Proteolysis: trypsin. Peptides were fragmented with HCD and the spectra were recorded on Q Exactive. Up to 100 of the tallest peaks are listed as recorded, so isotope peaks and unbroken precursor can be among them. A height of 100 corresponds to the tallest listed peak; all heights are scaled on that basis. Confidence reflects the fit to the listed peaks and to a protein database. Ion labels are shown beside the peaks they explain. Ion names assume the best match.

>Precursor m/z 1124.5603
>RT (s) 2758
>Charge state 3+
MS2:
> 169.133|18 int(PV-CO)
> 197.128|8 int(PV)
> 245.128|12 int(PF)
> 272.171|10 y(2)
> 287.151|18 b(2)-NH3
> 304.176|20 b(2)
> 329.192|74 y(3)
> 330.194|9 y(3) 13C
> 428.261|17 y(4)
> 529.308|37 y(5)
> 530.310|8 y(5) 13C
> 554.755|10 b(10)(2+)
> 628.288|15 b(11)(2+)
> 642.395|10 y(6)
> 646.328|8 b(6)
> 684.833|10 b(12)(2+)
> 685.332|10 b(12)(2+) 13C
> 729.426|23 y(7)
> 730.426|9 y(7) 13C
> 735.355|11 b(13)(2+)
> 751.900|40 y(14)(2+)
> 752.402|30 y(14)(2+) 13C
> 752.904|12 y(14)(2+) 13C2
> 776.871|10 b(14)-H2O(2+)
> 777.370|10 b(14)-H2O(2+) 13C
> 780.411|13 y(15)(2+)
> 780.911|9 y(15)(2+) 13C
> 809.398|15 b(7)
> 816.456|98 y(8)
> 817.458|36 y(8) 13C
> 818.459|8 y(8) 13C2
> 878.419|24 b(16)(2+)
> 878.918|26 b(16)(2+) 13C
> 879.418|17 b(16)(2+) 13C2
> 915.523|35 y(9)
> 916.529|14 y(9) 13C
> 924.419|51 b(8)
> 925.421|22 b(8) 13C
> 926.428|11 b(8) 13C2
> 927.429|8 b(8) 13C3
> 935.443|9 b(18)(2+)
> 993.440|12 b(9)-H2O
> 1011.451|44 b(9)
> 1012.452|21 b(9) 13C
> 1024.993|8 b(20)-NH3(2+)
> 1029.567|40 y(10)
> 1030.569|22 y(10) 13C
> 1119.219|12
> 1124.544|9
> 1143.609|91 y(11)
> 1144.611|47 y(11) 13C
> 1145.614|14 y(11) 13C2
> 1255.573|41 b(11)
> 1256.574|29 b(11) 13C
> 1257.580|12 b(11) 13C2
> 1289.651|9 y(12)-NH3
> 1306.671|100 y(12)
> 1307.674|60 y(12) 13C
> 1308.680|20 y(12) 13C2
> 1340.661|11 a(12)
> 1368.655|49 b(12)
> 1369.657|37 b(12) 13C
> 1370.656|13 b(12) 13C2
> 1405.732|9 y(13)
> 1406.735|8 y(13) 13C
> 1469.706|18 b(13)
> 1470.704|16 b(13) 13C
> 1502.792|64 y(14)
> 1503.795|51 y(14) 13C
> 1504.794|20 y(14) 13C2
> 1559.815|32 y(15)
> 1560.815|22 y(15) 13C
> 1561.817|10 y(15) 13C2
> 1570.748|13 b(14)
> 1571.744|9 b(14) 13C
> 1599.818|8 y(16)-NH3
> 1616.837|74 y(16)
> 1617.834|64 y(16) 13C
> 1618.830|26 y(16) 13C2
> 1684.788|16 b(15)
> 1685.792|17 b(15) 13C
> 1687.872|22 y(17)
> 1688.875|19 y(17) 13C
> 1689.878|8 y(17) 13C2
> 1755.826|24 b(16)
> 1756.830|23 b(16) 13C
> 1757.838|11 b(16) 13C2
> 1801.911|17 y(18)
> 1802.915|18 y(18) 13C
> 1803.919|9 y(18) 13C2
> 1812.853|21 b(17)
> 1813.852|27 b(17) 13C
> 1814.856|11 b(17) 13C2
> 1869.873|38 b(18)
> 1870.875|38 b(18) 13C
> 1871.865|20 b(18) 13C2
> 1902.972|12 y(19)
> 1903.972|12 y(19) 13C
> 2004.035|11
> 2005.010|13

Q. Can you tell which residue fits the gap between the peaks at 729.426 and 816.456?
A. The peaks are 87.030 apart, matching serine (S) with residue mass 87.032.

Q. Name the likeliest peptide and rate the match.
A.
* FRPSSAYDSPFLTTNAGGPVYNNVSSLTVGPR | 99%

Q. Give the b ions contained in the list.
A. b2, b6, b7, b8, b9, b10, b11, b12, b13, b14, b15, b16, b17 and b18.

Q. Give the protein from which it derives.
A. Catalase isozyme 1 (CAT-1, P49319, Nicotiana tabacum), residues 6 to 37; number of other genes with the same peptide: 2.

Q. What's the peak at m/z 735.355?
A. The peak at m/z 735.355 is b(13)(2+): the first 13 residues (FRPSSAYDSPFLT), charge 2+.